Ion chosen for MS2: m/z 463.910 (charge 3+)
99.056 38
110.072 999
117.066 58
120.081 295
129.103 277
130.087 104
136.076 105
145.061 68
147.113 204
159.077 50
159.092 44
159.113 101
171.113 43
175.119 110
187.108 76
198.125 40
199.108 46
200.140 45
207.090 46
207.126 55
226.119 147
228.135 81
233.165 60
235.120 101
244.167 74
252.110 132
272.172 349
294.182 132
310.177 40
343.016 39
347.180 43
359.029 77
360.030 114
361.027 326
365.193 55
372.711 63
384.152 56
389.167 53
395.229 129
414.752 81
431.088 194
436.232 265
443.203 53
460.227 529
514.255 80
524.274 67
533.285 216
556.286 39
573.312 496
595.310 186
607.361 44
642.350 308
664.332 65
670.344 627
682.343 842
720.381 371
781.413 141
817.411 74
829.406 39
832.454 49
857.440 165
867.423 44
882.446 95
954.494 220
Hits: unknown

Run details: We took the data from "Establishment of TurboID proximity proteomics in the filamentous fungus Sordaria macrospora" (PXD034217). The sample was taken from Sordaria macrospora. Conditions of this sample: material: mycelium; medium: Sordaria Westergaard's medium with 50 nM biotin and 40 mg/L arginine; time: 4 days growth; treatment: biotin boost 10 µM, 30 min; extract: biotin affinity purification (Strep-Tactin). The proteins were cleaved with trypsin. Mass spectrometer used: Q Exactive HF. Where isotope peaks gave a fragment's charge, it was converted to its singly charged m/z.